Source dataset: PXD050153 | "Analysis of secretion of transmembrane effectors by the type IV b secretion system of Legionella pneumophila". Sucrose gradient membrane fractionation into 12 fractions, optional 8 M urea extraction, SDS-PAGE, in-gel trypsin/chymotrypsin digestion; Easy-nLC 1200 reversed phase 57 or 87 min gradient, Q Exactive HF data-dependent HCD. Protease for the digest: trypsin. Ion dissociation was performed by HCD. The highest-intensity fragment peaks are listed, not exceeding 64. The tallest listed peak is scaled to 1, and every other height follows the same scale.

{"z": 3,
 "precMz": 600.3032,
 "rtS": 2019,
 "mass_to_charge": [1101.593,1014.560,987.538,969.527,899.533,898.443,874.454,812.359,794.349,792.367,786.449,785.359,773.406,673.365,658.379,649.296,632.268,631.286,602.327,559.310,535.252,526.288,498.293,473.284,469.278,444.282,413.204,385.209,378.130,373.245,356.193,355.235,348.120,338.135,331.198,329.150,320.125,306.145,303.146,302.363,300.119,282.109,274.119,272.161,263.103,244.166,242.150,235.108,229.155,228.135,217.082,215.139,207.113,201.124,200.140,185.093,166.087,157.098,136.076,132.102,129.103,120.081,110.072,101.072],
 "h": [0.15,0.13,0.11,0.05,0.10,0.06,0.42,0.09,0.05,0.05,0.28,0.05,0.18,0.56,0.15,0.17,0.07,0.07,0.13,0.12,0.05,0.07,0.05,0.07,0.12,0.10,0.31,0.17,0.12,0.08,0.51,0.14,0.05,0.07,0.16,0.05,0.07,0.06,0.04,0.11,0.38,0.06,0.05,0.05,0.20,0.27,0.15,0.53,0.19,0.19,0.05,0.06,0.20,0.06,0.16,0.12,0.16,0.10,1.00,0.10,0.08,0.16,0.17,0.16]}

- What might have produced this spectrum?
  YAATQNYLTDVDLSPK
Conf.: 0.99

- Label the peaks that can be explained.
  244.166 = y2 | 331.198 = y3 | 444.282 = y4 | 559.310 = y5 | 658.379 = y6 | 773.406 = y7 | 874.454 = y8 | 987.538 = y9 | 235.108 = b2 | 306.145 = b3 | 535.252 = b5 | 649.296 = b6 | 812.359 = b7 | 129.103 = y1-H2O | 157.098 = y3-H2O++ | 969.527 = y9-H2O | 631.286 = b6-H2O | 632.268 = b6-NH3 | 794.349 = b7-H2O | 207.113 = a2 | 413.204 = int(DLSP) | 101.072 = imm(Q) | 136.076 = imm(Y)

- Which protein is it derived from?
  Outer membrane protein (JBK99_12835, A0A378KCP8), residues 118 to 133; the same sequence is also encoded elsewhere (other genes: 3).